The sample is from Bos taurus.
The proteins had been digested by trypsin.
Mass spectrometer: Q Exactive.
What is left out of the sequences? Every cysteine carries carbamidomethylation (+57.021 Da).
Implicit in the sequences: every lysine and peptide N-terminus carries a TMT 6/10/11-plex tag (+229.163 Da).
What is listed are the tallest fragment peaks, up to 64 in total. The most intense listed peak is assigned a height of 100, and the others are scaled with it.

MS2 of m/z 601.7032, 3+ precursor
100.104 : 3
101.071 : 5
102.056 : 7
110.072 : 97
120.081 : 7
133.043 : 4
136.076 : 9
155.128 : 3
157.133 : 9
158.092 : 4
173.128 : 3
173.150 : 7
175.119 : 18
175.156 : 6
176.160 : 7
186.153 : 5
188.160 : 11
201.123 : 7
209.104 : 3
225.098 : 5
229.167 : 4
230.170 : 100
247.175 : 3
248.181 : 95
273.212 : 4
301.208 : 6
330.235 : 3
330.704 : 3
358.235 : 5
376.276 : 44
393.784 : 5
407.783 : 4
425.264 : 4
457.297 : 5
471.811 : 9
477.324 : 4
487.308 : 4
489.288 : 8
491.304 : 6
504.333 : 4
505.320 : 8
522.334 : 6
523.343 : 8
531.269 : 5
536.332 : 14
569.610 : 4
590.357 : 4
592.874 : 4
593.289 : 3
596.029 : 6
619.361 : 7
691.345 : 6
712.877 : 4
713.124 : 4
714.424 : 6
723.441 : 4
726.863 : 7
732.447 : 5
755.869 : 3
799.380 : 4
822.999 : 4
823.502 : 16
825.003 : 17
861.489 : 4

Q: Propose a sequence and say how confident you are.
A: QKVQELQDK (prob. 98%)

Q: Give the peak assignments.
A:
230.170: tag ion
376.276: y1
536.332: b5 2+
471.811: b4 2+
619.361: y3
102.056: imm. E
491.304: y2
714.424: b8 2+
596.029: prec-NH3 3+
101.071: imm. Q
732.447: y4
407.783: b3 2+
592.874: b6 2+
723.441: y8 2+
861.489: y5
330.235: a1

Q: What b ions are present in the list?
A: b3, b4, b5, b6 and b8.